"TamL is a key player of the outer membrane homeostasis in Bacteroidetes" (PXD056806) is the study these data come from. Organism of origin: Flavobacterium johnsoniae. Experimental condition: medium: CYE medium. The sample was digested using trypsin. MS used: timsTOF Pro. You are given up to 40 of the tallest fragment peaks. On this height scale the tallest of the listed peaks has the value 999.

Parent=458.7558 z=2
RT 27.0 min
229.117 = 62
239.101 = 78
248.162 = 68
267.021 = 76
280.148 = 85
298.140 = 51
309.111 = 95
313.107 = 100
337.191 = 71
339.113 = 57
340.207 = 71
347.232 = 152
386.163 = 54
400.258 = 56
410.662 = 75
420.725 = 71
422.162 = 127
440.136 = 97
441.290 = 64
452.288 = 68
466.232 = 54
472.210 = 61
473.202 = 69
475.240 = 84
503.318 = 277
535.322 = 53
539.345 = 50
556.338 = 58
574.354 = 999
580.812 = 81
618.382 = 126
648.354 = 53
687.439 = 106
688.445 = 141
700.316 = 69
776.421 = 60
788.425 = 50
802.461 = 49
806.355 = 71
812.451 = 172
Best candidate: NDLAGVVTK
Est. probability: 0.99
Other possibilities: none
Modified residues: none | Bonds covered: 6 of 8 | Taxon: Flavobacterium johnsoniae | Measured neutral mass: 915.497 Da
What each peak is: 229.117 [DL internal] | 248.162 [y2] | 347.232 [y3] | 503.318 [y5] | 556.338 [y6-H2O] | 574.354 [y6] | 687.439 [y7] | 802.461 [y8]